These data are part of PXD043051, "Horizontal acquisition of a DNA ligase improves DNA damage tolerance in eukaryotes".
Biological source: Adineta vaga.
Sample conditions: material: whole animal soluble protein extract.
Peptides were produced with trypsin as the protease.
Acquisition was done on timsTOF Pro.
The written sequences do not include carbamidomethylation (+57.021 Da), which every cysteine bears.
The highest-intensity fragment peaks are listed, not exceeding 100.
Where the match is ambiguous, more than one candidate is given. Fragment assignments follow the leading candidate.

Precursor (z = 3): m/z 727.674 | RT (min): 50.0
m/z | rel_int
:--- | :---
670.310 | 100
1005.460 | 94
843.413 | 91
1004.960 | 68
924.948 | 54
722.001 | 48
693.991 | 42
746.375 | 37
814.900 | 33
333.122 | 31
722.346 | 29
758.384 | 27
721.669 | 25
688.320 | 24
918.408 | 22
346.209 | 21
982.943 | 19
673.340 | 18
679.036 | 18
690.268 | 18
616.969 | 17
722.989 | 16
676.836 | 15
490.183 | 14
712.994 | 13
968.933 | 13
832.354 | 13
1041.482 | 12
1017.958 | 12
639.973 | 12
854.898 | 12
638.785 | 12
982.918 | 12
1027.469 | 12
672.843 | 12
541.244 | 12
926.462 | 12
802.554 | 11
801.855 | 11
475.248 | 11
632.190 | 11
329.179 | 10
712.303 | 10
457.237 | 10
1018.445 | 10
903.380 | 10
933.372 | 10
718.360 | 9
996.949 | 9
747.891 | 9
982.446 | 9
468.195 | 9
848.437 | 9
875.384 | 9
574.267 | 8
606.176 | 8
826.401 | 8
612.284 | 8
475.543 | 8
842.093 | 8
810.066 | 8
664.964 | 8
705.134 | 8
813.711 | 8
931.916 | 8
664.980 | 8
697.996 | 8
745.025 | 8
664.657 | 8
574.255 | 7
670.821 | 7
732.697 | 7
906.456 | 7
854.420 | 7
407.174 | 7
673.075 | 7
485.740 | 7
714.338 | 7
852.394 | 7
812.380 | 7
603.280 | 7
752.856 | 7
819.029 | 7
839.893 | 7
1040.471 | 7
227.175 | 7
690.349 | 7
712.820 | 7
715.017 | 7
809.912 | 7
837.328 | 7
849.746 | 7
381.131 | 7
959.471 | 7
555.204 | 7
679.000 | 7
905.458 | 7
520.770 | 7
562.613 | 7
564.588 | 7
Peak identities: 346.209 y(3), 475.248 y(4), 758.384 y(6), 905.458 y(7), 672.843 y(11)++, 746.375 y(12)++, 814.900 y(13)++, 843.413 y(14)++, 924.948 y(15)++, 616.969 y(15)+++, 1004.960 y(16)++, 670.310 y(16)+++, 1040.471 y(17)++, 693.991 y(17)+++, 333.122 b(3), 690.268 b(6), 837.328 b(7), 574.255 b(10)++, 638.785 b(11)++, 712.303 b(12)++, 918.408 b(15)++, 982.446 b(16)++, 1017.958 b(17)++, 329.179 y(3)-NH3, 457.237 y(4)-H2O, 721.669 precursor-H2O+++, 722.001 precursor-NH3+++, 541.244 internal-PWEQ, 673.340 y(11)++ isotope, 906.456 y(7) isotope, 982.943 b(16)++ isotope, 1005.460 y(16)++ isotope
Best match: TACYGHFGRPEFPWEQAK (very high)
Modified residues: only the fixed ones; Intensity explained: 58%; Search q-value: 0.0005; Neutral mass: 2180.000 Da; Stretches of unproven order: G8-P10, P13-W14